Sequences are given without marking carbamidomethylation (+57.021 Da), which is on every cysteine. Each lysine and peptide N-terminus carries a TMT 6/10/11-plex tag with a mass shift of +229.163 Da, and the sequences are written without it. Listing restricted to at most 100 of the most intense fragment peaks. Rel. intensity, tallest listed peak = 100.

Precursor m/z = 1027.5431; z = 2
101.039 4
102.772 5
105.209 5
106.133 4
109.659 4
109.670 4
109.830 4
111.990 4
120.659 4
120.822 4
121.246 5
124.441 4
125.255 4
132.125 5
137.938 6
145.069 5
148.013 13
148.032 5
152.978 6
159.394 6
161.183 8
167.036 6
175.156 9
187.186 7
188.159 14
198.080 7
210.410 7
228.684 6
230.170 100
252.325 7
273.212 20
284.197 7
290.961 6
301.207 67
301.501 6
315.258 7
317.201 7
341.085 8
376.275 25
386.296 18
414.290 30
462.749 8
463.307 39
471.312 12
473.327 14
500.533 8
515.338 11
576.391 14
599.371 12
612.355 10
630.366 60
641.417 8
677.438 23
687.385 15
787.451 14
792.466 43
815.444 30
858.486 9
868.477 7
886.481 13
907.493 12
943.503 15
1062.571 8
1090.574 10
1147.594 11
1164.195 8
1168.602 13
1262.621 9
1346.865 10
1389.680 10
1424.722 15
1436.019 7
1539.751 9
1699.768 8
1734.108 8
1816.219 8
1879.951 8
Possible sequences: {"AITDGQAGFGN(+0.98)DTLSK": "99%"}
Modified residues: deamidation on N11
Molecular formula: C83[13C]8H146N20[15N]2O31
Monoisotopic mass: 2053.0733 Da
Error: -0.8 ppm
Share of listed intensity explained: 66%
Bond coverage: 15 of 15
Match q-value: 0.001
Protein's organism: Mus musculus
Measured neutral mass: 2053.072 Da
Interpreted peaks: {"intact tag": 230.170, "a1": 273.212, "b1": 301.207, "y1": 376.275, "a2": 386.296, "b2": 414.290, "y2": 463.307, "b3": 515.338, "y3": 576.391, "b4-H2O": 612.355, "b4": 630.366, "y4": 677.438, "b5": 687.385, "a6": 787.451, "y5": 792.466, "b6": 815.444, "a7": 858.486, "b7-H2O": 868.477, "b7": 886.481, "y6": 907.493, "b8": 943.503, "a9": 1062.571, "b9": 1090.574, "b10": 1147.594, "y9": 1168.602, "b11": 1262.621, "y12": 1424.722, "y13": 1539.751}

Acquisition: Sample source (organism): Mus musculus. The proteins underwent trypsin digestion. Instrument used: Orbitrap Fusion Lumos.